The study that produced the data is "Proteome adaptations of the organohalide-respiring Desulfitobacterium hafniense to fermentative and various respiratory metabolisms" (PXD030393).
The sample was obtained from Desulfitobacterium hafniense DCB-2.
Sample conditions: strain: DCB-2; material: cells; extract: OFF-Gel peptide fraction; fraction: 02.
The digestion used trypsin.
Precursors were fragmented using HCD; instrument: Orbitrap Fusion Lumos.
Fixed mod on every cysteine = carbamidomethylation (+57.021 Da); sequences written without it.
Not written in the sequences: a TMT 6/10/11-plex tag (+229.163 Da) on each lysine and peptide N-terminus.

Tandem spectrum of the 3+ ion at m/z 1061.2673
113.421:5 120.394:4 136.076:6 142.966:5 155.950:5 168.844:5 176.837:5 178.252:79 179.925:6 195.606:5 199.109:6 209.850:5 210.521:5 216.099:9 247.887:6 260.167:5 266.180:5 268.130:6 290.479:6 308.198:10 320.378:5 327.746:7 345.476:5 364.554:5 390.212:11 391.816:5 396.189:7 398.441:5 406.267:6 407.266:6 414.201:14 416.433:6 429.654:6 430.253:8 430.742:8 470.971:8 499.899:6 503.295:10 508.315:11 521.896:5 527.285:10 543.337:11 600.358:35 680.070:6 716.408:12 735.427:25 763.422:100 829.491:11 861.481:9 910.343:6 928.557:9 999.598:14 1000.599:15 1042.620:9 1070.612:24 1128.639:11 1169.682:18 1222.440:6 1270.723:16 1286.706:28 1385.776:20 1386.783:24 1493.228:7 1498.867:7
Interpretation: AELGYPPLVTPTSQIVGTQ[Deamidated]AVLNVLSGAR, probability 0.98
Mods: deamidation on Q19 | Molecular formula: C140[13C]4H238N35[15N]O44 | Calculated mass: 3180.7597 Da | Share of listed intensity explained: 65% | Bonds covered: 17 of 28 | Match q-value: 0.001 | Protein match: Acetyl-CoA carboxylase, biotin carboxyl carrier protein (Dhaf_3508, B8FQ65) | Position in protein: 329-357 | Measured neutral mass: 3180.780 Da | Order taken from the database: A1-E2, P6-L8, P11-Q14, G17-T18, N23-V24, S26-R29
What each peak is: 136.076 imm Y; 195.606 y4(2+); 199.109 int TP; 216.099 int SQ; 308.198 int PPL; 390.212 y4; 407.266 int PPLV; 414.201 int PTSQ; 430.253 b2; 503.295 y5; 508.315 int PPLVT; 527.285 int PTSQI; 543.337 b3; 600.358 b4; 716.408 y7; 735.427 a5; 763.422 b5; 829.491 y8; 928.557 y9; 999.598 y10; 1000.599 y10 13C; 1042.620 a8; 1070.612 b8; 1128.639 y11; 1169.682 b9; 1270.723 b10; 1286.706 y13; 1385.776 y14; 1386.783 y14 13C; 1498.867 y15